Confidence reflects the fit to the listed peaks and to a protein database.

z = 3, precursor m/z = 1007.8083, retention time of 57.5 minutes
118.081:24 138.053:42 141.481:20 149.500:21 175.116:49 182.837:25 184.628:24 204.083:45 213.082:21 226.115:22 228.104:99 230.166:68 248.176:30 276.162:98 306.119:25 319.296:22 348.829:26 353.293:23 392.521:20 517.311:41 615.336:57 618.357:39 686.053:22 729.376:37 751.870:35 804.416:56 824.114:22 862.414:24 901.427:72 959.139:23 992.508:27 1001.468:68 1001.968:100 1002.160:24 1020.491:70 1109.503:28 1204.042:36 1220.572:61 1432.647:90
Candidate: (+229.16)-SSLTGESEPQTRSPDFTNENPLETR
Estimated confidence: fairly confident, 90%
Chemical formula: C123[13C]4H202N35[15N]O49
Calculated mass: 3020.4526 Da
Backbone bonds with an ion: 11 of 24
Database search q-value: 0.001
From protein: Sodium/potassium-transporting ATPase subunit alpha-1 (Atp1a1, Q8VDN2)
Protein positions: 216-240
Measured neutral mass: 3020.403 Da
Specificity: one end was not made by the enzyme
Stretches of unproven order: S1-L3, G5-E6, S7-E8, P9-R12, P14-D15, F16-E19, P21-E23
Assigned peaks: y1 (175.116), y2 (276.162), y5 (615.336), y6 (729.376), y10 (1220.572), y12 (1432.647), y17^2+ (1001.468), y19^2+ (1109.503), b3 (517.311), b4 (618.357), b6 (804.416), b8 (1020.491), b12^2+ (751.870), b15^2+ (901.427), b20^2+ (1204.042), internal PD (213.082), internal PQ (226.115), cleaved tag (230.166), y17^2+ isotope (1001.968)

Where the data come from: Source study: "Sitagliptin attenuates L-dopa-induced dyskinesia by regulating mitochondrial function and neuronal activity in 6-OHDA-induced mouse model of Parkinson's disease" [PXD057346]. The sample was taken from Mus musculus. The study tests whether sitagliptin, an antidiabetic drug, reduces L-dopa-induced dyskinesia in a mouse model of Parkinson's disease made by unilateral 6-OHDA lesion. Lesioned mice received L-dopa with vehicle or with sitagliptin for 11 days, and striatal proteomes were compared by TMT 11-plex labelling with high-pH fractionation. Striatal proteins digested on S-Trap with trypsin/LysC, TMT 11-plex labelled, pooled, high-pH reversed-phase fractionated into 24 fractions; nanoLC on C18 with Orbitrap Exploris 240 plus FAIMS Pro (CV -45/-60), HCD MS/MS. Sample conditions: run type: fraction series; material: striatum; mixed conditions: vehicle + L-dopa and sitagliptin + L-dopa; fraction: fraction 03. Cleavage enzyme: trypsin. The instrument was Orbitrap Exploris 240, and the fragmentation method was HCD.